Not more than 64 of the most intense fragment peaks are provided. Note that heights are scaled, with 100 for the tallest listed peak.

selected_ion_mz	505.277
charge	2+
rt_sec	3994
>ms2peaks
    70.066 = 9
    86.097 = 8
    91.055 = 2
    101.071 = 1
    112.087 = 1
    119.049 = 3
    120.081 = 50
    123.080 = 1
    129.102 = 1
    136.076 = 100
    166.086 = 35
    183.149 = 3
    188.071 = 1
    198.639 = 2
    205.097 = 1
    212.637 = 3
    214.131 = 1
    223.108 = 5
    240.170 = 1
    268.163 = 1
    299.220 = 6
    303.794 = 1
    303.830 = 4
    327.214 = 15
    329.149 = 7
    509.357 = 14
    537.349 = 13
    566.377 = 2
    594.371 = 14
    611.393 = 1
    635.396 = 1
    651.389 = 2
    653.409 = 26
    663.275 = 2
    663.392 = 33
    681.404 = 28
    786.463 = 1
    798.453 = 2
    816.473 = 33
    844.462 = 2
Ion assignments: 166.086 [y1 +F], 329.149 [y2 +Y], 214.131 [b1 +(cam)-R], 327.214 [b2 +L], 537.349 [b4 +PI], 594.371 [b5 +G], 681.404 [b6 +S], 844.462 [b7 +Y], 663.392 [b6-18], 299.220 [a2], 509.357 [a4], 566.377 [a5], 653.409 [a6], 816.473 [a7], 268.163 [internal-PIG], 70.066 [imm. P], 86.097 [imm. L/I], 112.087 [imm. R-17], 120.081 [imm. F], 136.076 [imm. Y]
Match: (cam)-RLPIGSYF, strong, 85%
Molecular formula: C48H72N12O12
Share of listed intensity explained: 91%
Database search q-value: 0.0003
From protein: Mimecan (Ogn, Q62000)
Taxon: Mus musculus
Precursor neutral mass: 1008.539 Da

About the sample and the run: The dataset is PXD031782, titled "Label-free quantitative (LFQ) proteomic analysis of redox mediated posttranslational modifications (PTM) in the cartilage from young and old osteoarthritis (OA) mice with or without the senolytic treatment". Species of origin: Mus musculus. Conditions of this sample: strain: C57BL/6; material: knee joint cartilage; health: osteoarthritis (anterior cruciate ligament transection). Enzyme used for proteolysis: trypsin. Recorded on Q Exactive HF.